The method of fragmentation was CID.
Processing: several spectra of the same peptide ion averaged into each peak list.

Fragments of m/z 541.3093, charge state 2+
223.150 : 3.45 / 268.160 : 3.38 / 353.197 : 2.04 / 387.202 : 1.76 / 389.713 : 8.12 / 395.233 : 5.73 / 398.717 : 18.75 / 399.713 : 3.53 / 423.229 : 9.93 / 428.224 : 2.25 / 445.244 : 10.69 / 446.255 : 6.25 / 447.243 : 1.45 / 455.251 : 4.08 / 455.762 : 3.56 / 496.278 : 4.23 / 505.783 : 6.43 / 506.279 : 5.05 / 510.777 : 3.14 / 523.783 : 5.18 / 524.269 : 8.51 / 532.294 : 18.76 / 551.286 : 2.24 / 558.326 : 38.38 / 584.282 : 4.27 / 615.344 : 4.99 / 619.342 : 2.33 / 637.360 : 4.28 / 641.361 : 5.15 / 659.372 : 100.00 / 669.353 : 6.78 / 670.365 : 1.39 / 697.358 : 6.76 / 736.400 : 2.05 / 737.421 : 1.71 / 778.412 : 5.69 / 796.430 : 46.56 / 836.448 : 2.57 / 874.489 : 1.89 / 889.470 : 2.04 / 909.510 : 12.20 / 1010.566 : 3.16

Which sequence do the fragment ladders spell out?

For the precursor at m/z 541.3093 in charge state 2+, the neutral mass is 1080.604 Da.

y series read C-terminus first; origin at water plus a proton (19.018):
y ion 445.244: +426.226 = a gap of unknown composition
y ion 558.326: +113.082 = L/I
y ion 659.372: +101.046 = T
y ion 796.430: +137.058 = H
y ion 909.510: +113.080 = L/I
y ion 1010.566: +101.056 = T
The gap from the last y ion to the whole peptide (MH+) is 71.05, which corresponds to A

b series from the N-terminal end, starting value H+ (1.007):
b ion 423.229: +422.222 = a gap of unknown composition
b ion 524.269: +101.040 = T
b ion 637.360: +113.091 = L/I
b ion 836.448: +199.088 = possibly A + Q
Mass difference, last b ion to MH+ minus H2O: 227.15 = possibly A + R, or K + V

Together the steps give ATLHTL[199.088 Da][227.15 Da], with each open stretch written as its mass. L = Leu or Ile.

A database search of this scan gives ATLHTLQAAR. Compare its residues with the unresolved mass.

199.088: QA, 199.096 by calculation
227.15: AR, 227.138 by calculation
Its calculated mass is 1080.604 Da, and the precursor gives 1080.604.

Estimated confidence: 99%
Peak labels:
445.244 → y4+
558.326 → y5+
659.372 → y6+
796.430 → y7+
398.717 → y7++
909.510 → y8+
455.251 → y8++
1010.566 → y9+
505.783 → y9++
423.229 → b4+
524.269 → b5+
637.360 → b6+
836.448 → b8+
428.224 → y4-NH3+
641.361 → y6-H2O+
778.412 → y7-H2O+
389.713 → y7-H2O++
446.255 → y8-H2O++
268.160 → b3-H2O+
619.342 → b6-H2O+
889.470 → b9-H2O+
395.233 → a4+
496.278 → a5+
532.294 → prec-H2O++
506.279 → y9++ 13C